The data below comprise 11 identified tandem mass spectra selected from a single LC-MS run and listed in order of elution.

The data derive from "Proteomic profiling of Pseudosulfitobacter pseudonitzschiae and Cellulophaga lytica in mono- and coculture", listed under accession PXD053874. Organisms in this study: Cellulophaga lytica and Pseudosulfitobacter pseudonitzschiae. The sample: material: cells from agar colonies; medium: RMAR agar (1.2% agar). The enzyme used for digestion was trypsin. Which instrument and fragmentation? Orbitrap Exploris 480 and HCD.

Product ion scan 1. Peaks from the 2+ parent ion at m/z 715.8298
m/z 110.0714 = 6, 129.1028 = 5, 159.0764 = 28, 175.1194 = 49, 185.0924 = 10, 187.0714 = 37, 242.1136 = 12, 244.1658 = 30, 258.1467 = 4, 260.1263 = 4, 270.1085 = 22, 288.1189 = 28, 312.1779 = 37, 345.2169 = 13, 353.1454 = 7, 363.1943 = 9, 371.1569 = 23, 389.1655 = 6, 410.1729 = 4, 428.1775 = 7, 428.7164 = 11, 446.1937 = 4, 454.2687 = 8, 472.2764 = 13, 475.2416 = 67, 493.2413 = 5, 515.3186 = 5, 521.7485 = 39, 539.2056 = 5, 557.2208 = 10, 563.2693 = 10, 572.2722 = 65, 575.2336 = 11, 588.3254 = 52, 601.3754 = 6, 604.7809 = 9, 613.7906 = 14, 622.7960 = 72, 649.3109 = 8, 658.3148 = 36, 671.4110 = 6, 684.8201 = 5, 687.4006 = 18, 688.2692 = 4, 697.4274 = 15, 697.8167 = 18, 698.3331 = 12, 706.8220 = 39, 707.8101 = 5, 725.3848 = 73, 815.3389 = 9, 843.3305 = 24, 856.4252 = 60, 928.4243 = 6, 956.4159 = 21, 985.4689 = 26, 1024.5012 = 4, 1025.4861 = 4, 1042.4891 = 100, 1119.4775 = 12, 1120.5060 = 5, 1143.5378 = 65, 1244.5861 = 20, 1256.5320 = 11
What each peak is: 175.1194 = y1, 312.1779 = y2, 475.2416 = y3, 588.3254 = y4, 725.3848 = y5, 856.4252 = y6, 428.7164 = y6 2+, 985.4689 = y7, 493.2413 = y7 2+, 1042.4891 = y8, 521.7485 = y8 2+, 1143.5378 = y9, 572.2722 = y9 2+, 1244.5861 = y10, 622.7960 = y10 2+, 658.3148 = y11 2+, 187.0714 = b2, 288.1189 = b3, 389.1655 = b4, 575.2336 = b6, 843.3305 = b8, 956.4159 = b9, 1119.4775 = b10, 1256.5320 = b11, 563.2693 = y9-H2O 2+, 613.7906 = y10-H2O 2+, 649.3109 = y11-H2O 2+, 270.1085 = b3-H2O, 371.1569 = b4-H2O, 428.1775 = b5-H2O, 557.2208 = b6-H2O, 159.0764 = a2, 260.1263 = a3, 815.3389 = a8, 928.4243 = a9, 706.8220 = parent-H2O 2+, 110.0714 = immonium H
Candidate: DATTGEMHLYHR
ID confidence: almost certain, 99%
Runners-up: none

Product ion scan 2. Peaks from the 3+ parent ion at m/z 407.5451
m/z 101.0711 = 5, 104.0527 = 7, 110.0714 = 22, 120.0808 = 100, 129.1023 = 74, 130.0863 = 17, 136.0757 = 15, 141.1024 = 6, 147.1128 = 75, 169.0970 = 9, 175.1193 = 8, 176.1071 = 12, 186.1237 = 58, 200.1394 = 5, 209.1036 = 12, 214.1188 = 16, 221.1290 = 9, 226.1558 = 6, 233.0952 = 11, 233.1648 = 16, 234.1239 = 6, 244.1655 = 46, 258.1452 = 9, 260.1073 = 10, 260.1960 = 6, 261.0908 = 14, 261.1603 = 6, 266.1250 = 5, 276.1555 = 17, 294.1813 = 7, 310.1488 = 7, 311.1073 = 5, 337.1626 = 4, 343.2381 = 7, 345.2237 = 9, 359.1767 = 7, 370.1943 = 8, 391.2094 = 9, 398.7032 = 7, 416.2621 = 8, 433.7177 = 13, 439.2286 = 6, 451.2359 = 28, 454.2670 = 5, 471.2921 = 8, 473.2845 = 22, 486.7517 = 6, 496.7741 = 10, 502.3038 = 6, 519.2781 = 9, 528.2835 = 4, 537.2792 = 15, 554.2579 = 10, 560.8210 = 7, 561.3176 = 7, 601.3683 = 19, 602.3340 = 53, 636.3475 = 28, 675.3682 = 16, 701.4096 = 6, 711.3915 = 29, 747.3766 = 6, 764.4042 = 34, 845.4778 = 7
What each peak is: 175.1193 = y1, 345.2237 = y3, 416.2621 = y4, 473.2845 = y5, 636.3475 = y6, 764.4042 = y7, 451.2359 = y8 2+, 486.7517 = y9 2+, 537.2792 = y10 2+, 747.3766 = y7-NH3, 221.1290 = a2, 310.1488 = int(TAH), 337.1626 = int(AHQ), 101.0711 = immonium Q, 110.0714 = immonium H, 120.0808 = immonium F, 136.0757 = immonium Y
Candidate: FTAHQYGAGLR
ID confidence: almost certain, 99%
Runners-up: none

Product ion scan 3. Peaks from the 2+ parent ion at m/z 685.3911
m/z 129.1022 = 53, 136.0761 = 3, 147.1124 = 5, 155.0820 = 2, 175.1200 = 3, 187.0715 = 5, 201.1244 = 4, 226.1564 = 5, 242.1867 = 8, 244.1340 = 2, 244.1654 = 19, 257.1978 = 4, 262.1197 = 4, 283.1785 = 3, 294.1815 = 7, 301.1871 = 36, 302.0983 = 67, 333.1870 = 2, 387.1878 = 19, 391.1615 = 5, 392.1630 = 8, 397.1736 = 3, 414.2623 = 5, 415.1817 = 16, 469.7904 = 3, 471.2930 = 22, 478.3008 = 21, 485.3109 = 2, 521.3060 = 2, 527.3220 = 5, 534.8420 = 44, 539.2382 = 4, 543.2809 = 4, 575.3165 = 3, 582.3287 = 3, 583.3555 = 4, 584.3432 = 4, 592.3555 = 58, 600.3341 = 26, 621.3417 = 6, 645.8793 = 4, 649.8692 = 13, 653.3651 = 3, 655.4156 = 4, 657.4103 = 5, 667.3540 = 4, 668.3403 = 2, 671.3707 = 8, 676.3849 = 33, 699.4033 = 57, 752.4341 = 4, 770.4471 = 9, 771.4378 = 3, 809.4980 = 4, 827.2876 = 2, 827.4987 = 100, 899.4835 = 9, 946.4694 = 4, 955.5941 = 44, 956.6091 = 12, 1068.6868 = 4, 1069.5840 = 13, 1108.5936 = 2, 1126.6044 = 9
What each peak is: 147.1124 = y1, 244.1654 = y2, 301.1871 = y3, 471.2930 = y5, 600.3341 = y6, 699.4033 = y7, 827.4987 = y8, 955.5941 = y9, 478.3008 = y9 2+, 1068.6868 = y10, 534.8420 = y10 2+, 592.3555 = y11 2+, 649.8692 = y12 2+, 187.0715 = b2, 302.0983 = b3, 415.1817 = b4, 543.2809 = b5, 671.3707 = b6, 770.4471 = b7, 899.4835 = b8, 1069.5840 = b10, 1126.6044 = b11, 129.1022 = y1-H2O, 226.1564 = y2-H2O, 283.1785 = y3-H2O, 582.3287 = y6-H2O, 469.7904 = y9-NH3 2+, 583.3555 = y11-H2O 2+, 397.1736 = b4-H2O, 653.3651 = b6-H2O, 752.4341 = b7-H2O, 1108.5936 = b11-H2O, 387.1878 = a4, 676.3849 = parent-H2O 2+, 155.0820 = int(GP), 242.1867 = int(LK), 257.1978 = int(KK), 485.3109 = int(DLKK)
Candidate: ADDLKKVEGIGPK
ID confidence: almost certain, 99%
Runners-up: none

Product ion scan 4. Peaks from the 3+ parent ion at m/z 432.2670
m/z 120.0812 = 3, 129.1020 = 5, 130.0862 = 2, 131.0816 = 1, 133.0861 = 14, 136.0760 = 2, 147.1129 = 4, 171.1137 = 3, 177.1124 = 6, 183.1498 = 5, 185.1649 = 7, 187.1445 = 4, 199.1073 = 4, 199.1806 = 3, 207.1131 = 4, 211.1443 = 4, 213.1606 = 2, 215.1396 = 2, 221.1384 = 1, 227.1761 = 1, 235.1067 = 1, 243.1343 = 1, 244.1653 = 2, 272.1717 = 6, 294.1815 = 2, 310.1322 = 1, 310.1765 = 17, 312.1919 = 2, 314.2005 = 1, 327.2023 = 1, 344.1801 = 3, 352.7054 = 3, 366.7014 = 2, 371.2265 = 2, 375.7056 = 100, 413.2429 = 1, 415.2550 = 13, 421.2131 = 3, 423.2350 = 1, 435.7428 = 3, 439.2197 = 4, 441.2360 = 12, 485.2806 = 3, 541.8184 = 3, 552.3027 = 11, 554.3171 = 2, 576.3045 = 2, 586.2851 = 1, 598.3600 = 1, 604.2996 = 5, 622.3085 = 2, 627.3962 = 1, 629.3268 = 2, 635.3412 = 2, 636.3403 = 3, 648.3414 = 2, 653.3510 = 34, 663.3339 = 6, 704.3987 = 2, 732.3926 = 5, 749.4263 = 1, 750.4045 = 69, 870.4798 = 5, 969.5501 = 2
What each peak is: 147.1129 = y1, 244.1653 = y2, 627.3962 = y5, 314.2005 = y5 2+, 870.4798 = y8, 435.7428 = y8 2+, 969.5501 = y9, 485.2806 = y9 2+, 541.8184 = y10 2+, 598.3600 = y11 2+, 213.1606 = b2, 129.1020 = y1-H2O, 130.0862 = y1-NH3, 185.1649 = a2
Candidate: VLLVGADIRNPK
ID confidence: highly likely, 90%
Runners-up: none
Probable co-eluting peptide: IPTLEYK (2+), giving 211.1443 = b2, 310.1765 = y2, 312.1919 = b3, 439.2197 = y3, 552.3027 = y4, 554.3171 = b5, 653.3510 = y5, 750.4045 = y6

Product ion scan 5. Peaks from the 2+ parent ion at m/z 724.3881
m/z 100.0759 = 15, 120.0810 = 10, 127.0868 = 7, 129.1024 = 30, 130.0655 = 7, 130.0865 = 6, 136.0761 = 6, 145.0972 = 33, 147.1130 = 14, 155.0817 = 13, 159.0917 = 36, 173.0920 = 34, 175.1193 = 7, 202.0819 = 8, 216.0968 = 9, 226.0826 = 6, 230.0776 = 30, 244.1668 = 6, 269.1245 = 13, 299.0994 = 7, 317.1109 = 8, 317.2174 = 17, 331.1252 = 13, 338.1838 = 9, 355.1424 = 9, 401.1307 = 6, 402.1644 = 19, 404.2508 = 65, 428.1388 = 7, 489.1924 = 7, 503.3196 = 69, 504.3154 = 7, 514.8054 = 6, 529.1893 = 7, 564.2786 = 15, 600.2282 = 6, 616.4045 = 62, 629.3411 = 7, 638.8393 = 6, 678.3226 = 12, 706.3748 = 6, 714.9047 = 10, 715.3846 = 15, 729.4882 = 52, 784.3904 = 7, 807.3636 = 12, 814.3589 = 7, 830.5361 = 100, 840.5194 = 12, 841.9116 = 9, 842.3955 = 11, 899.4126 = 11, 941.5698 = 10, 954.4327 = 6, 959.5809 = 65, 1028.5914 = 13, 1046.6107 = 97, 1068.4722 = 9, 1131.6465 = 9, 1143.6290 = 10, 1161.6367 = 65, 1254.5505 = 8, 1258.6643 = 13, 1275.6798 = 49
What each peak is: 147.1130 = y1, 317.2174 = y3, 404.2508 = y4, 503.3196 = y5, 616.4045 = y6, 729.4882 = y7, 830.5361 = y8, 959.5809 = y9, 1046.6107 = y10, 1161.6367 = y11, 1275.6798 = y12, 173.0920 = b2, 402.1644 = b4, 489.1924 = b5, 129.1024 = y1-H2O, 130.0865 = y1-NH3, 941.5698 = y9-H2O, 1028.5914 = y10-H2O, 514.8054 = y10-H2O 2+, 1143.6290 = y11-H2O, 1258.6643 = y12-NH3, 629.3411 = y12-H2O 2+, 155.0817 = b2-H2O, 269.1245 = b3-H2O, 600.2282 = b6-H2O, 814.3589 = b8-H2O, 145.0972 = a2, 715.3846 = parent-H2O 2+, 202.0819 = int(ND-CO), 216.0968 = int(TN), 230.0776 = int(ND), 299.0994 = int(NDS-H2O), 317.1109 = int(NDS), 331.1252 = int(TND)
Candidate: ATNDSETLIVSGLK
ID confidence: almost certain, 99%
Runners-up: none

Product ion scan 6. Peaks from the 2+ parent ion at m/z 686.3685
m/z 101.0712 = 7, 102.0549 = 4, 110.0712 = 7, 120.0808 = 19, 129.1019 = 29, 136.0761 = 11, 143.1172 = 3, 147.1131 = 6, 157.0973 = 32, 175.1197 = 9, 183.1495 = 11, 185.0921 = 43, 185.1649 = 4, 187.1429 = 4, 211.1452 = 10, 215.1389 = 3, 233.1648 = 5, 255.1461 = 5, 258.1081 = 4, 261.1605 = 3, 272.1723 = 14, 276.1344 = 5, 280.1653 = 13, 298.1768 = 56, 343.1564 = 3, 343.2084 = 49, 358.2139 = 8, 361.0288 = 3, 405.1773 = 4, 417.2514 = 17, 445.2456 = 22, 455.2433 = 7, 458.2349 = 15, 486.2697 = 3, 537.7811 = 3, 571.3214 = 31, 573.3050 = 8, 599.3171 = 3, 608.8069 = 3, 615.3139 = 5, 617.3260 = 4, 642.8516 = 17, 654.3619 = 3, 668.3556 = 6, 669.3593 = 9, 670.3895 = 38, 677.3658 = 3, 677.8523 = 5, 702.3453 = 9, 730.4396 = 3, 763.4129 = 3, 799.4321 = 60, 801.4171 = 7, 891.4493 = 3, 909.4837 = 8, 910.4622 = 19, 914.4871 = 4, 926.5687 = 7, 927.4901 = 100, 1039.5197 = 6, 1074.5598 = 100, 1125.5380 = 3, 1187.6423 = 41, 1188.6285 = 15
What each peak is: 175.1197 = y1, 272.1723 = y2, 343.2084 = y3, 458.2349 = y4, 571.3214 = y5, 670.3895 = y6, 799.4321 = y7, 927.4901 = y8, 1074.5598 = y9, 537.7811 = y9 2+, 1187.6423 = y10, 642.8516 = y11 2+, 185.0921 = b2, 298.1768 = b3, 445.2456 = b4, 573.3050 = b5, 702.3453 = b6, 801.4171 = b7, 255.1461 = y2-NH3, 909.4837 = y8-H2O, 910.4622 = y8-NH3, 455.2433 = y8-H2O 2+, 280.1653 = b3-H2O, 157.0973 = a2, 417.2514 = a4, 677.3658 = parent-H2O 2+, 677.8523 = parent-NH3 2+, 183.1495 = int(PL-CO), 211.1452 = int(PL), 233.1648 = int(LF-CO), 258.1081 = int(QE), 261.1605 = int(LF), 276.1344 = int(FQ), 358.2139 = int(PLF), 405.1773 = int(FQE), 486.2697 = int(PLFQ), 615.3139 = int(PLFQE), 101.0712 = immonium Q, 102.0549 = immonium E, 120.0808 = immonium F
Candidate: SPLFQEVLDAPR
ID confidence: almost certain, 99%
Runners-up: none

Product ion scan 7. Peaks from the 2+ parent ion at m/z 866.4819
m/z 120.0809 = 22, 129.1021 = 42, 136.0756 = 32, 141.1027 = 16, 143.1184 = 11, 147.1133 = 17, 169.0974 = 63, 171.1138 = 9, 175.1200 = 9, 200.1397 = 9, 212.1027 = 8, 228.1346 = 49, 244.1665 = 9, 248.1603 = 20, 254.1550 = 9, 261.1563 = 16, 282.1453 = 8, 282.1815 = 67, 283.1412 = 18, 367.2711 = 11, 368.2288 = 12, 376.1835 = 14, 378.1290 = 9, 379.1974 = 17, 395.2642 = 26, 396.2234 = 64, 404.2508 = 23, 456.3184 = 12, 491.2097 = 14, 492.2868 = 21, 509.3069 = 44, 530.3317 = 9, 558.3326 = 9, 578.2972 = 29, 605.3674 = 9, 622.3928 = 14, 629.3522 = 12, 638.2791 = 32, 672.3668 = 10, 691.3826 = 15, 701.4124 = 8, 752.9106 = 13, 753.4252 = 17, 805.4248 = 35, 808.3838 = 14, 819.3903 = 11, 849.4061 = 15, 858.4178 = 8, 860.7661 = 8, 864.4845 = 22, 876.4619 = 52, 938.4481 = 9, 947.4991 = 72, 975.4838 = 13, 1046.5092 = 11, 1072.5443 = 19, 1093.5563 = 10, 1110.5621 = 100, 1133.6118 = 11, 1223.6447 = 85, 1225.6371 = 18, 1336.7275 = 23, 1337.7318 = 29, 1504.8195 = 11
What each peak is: 147.1133 = y1, 248.1603 = y2, 404.2508 = y4, 578.2972 = y5, 691.3826 = y6, 805.4248 = y7, 876.4619 = y8, 947.4991 = y9, 1110.5621 = y10, 1223.6447 = y11, 1336.7275 = y12, 1504.8195 = y14, 752.9106 = y14 2+, 228.1346 = b2, 396.2234 = b4, 509.3069 = b5, 622.3928 = b6, 129.1021 = y1-H2O, 379.1974 = b4-NH3, 492.2868 = b5-NH3, 605.3674 = b6-NH3, 200.1397 = a2, 368.2288 = a4, 141.1027 = int(PA-CO), 169.0974 = int(PA), 212.1027 = int(NP), 282.1815 = int(PAI), 283.1412 = int(NPA), 395.2642 = int(PAIL), 558.3326 = int(PAILY), 136.0756 = immonium Y, 1337.7318 = y12 iso1
Candidate: INPAILYAANLC[+71.0371]GVTK
ID confidence: highly likely, 90%
Runners-up: none

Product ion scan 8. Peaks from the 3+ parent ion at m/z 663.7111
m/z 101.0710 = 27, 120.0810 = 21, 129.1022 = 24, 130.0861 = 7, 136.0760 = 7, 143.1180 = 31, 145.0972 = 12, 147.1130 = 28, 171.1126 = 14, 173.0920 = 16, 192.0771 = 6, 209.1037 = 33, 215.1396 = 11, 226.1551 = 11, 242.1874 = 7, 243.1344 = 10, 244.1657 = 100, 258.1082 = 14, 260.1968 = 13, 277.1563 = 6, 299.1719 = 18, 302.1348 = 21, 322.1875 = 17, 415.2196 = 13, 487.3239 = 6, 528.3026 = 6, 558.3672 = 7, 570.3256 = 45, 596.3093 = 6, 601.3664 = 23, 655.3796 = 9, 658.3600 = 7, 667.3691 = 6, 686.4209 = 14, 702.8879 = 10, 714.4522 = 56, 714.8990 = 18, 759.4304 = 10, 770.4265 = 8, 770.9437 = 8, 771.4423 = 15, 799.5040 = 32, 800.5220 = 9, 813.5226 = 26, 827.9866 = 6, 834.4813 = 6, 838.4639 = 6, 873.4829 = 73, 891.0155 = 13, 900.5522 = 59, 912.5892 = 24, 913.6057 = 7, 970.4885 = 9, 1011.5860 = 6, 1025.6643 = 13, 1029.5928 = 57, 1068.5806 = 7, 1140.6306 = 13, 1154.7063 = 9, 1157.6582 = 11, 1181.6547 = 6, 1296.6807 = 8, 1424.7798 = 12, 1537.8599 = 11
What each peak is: 147.1130 = y1, 244.1657 = y2, 770.4265 = y13 2+, 834.4813 = y14 2+, 891.0155 = y15 2+, 209.1037 = b2, 322.1875 = b3, 667.3691 = b11 2+, 702.8879 = b12 2+, 759.4304 = b13 2+, 873.4829 = b15 2+, 129.1022 = y1-H2O, 130.0861 = y1-NH3, 226.1551 = y2-H2O, 658.3600 = b11-H2O 2+, 101.0710 = immonium Q
Candidate: AHLKDIQERIEAILDPK
ID confidence: almost certain, 99%
Runners-up: none
Probable co-eluting peptide: TAELLLQINAIK (2+), giving 173.0920 = b2, 260.1968 = y2, 302.1348 = b3, 415.2196 = b4, 528.3026 = b5, 558.3672 = y5, 686.4209 = y6, 799.5040 = y7, 912.5892 = y8

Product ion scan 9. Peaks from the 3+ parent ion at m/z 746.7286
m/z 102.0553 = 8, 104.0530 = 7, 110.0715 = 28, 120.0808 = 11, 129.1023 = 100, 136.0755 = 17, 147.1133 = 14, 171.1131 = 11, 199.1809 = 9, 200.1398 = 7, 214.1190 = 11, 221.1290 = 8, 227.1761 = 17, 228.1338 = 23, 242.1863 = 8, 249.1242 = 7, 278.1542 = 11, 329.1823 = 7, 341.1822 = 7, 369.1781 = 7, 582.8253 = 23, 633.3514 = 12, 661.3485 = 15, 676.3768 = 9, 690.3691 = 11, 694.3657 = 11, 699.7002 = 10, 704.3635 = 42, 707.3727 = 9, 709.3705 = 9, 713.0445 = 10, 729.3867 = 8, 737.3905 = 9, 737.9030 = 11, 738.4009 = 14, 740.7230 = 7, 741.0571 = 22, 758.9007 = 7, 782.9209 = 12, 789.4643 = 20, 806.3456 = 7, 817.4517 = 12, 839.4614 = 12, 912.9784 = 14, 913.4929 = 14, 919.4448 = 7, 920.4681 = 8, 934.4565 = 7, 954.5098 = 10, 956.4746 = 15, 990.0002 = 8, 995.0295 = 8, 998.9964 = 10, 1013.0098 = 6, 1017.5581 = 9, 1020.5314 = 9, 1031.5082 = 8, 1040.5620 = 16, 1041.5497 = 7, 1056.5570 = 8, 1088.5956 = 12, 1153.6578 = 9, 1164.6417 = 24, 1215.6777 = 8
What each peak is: 147.1133 = y1, 661.3485 = y6, 1017.5581 = y9, 1088.5956 = y10, 782.9209 = y14 2+, 839.4614 = y15 2+, 912.9784 = y16 2+, 1020.5314 = y18 2+, 713.0445 = y19 3+, 129.1023 = y1-H2O, 738.4009 = y13-H2O 2+, 954.5098 = y17-H2O 2+, 171.1131 = a2, 740.7230 = parent-H2O 3+, 741.0571 = parent-NH3 3+, 102.0553 = immonium E, 120.0808 = immonium F, 136.0755 = immonium Y
Candidate: TPNTFLAYELADLKIQTGDK
ID confidence: highly likely, 90%
Runners-up: none

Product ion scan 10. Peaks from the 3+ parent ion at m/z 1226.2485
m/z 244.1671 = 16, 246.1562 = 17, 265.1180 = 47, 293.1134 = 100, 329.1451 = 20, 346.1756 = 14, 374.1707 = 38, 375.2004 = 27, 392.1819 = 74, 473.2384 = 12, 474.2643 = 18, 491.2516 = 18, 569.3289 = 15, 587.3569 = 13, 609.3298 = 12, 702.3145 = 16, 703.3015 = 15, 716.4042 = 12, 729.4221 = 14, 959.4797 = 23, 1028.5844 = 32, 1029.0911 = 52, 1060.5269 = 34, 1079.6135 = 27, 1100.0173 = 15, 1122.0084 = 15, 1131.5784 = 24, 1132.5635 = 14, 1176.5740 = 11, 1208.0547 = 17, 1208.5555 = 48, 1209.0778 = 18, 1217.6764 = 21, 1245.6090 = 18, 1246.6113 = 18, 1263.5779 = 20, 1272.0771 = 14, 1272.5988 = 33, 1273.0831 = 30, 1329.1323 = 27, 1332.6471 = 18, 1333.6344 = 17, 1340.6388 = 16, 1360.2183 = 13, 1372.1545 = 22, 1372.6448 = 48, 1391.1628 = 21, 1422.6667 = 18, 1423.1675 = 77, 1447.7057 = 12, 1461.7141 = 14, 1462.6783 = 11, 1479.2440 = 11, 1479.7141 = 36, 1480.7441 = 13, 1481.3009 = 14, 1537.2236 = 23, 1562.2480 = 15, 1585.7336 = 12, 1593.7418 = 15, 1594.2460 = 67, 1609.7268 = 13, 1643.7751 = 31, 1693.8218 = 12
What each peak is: 246.1562 = y2, 375.2004 = y3, 474.2643 = y4, 587.3569 = y5, 959.4797 = y8, 1060.5269 = y9, 1245.6090 = y11, 1332.6471 = y12, 1100.0173 = y19 2+, 1208.0547 = y21 2+, 1272.0771 = y22 2+, 1372.1545 = y24 2+, 1422.6667 = y25 2+, 1593.7418 = y28 2+, 293.1134 = b2, 392.1819 = b3, 491.2516 = b4, 1263.5779 = y22-NH3 2+, 374.1707 = b3-H2O, 473.2384 = b4-H2O, 702.3145 = b6-H2O, 703.3015 = b6-NH3, 265.1180 = a2, 329.1451 = int(VND), 1208.5555 = y21 2+ iso1, 1246.6113 = y11 iso1, 1372.6448 = y24 2+ iso1
Candidate: EYVVNDLTSLQSEYDKAIM(ox)ESNATNEELVEAR
ID confidence: almost certain, 99%
Runners-up: none

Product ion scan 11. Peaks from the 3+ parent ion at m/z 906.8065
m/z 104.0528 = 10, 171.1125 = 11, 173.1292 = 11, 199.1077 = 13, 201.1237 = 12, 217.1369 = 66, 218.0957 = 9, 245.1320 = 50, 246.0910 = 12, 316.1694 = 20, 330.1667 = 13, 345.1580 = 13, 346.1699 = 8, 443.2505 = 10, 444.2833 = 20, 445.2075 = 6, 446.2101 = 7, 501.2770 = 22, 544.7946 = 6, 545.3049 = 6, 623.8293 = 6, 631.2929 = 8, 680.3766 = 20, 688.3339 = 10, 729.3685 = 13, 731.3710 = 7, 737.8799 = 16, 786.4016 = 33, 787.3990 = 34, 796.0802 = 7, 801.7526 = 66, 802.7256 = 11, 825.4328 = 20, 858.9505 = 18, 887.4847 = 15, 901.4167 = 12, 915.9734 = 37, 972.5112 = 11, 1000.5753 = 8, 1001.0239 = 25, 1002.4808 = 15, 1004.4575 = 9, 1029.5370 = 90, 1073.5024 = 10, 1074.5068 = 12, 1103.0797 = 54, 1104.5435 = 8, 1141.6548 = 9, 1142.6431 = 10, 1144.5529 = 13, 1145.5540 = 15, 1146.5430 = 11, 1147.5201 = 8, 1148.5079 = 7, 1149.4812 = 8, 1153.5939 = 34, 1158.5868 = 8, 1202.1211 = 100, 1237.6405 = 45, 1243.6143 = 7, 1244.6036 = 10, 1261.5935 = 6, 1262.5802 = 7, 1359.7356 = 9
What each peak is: 544.7946 = y9 2+, 623.8293 = y11 2+, 1359.7356 = y12, 680.3766 = y12 2+, 737.8799 = y13 2+, 858.9505 = y15 2+, 915.9734 = y16 2+, 972.5112 = y17 2+, 1001.0239 = y18 2+, 1029.5370 = y19 2+, 1103.0797 = y20 2+, 1153.5939 = y21 2+, 1202.1211 = y22 2+, 801.7526 = y22 3+, 1237.6405 = y23 2+, 825.4328 = y23 3+, 245.1320 = b2, 316.1694 = b3, 729.3685 = y13-NH3 2+, 217.1369 = a2, 171.1125 = int(GI), 173.1292 = int(IS-CO), 199.1077 = int(PT), 201.1237 = int(IS), 104.0528 = immonium M
Candidate: MIAPTFGGINLEDISAPAAFEIERR
ID confidence: almost certain, 99%
Runners-up: none
Probable co-eluting peptide: NMVTGAAQMDGAILVVAATDGPMPQTR (3+), giving 246.0910 = b2, 345.1580 = b3, 446.2101 = b4, 501.2770 = y4, 901.4167 = y8, 1073.5024 = y10, 1243.6143 = y12